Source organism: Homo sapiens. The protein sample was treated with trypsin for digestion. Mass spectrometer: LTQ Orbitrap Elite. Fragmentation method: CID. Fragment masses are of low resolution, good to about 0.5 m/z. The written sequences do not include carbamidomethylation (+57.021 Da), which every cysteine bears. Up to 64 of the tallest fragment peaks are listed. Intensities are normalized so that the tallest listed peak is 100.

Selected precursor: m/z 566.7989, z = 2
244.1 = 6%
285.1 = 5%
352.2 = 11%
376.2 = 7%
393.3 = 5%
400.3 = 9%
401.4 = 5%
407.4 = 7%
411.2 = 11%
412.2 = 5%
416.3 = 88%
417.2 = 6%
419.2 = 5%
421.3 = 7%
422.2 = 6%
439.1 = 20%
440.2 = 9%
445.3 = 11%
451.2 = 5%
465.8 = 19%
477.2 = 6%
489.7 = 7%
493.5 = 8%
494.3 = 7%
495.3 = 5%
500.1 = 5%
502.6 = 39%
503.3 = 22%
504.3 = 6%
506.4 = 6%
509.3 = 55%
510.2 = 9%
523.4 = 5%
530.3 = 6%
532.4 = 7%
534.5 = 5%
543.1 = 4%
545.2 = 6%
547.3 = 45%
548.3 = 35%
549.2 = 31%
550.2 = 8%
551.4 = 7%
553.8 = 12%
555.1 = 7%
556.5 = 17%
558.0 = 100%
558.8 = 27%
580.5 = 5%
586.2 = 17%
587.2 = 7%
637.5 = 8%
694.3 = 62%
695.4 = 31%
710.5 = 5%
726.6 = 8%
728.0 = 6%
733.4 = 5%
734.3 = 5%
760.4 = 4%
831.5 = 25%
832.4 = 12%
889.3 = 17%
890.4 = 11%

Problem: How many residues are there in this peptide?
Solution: It has 9 residues.

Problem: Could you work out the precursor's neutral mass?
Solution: A neutral mass of 1131.583 Da follows from (m/z − 1.00728) × 2.

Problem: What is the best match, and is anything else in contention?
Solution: DSVHFFRPK (confidence 99%)

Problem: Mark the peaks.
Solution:
* 244.1 = y2
* 400.3 = y3
* 411.2 = a4
* 416.3 = y6^2
* 439.1 = b4
* 445.3 = b7^2
* 465.8 = y7^2
* 509.3 = y8^2
* 530.3 = y4-NH3
* 547.3 = y4
* 558.0 = precursor-H2O^2
* 586.2 = b5
* 587.2 = b5 isotope
* 694.3 = y5
* 695.4 = y5 isotope
* 733.4 = b6
* 831.5 = y6
* 832.4 = y6 isotope
* 889.3 = b7
* 890.4 = b7 isotope

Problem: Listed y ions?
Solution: y2, y3, y4, y5, y6, y7 and y8.

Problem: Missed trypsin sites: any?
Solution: No missed sites.

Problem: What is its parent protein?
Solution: Histone acetyltransferase p300 (EP300, Q09472), residues 1399 to 1407.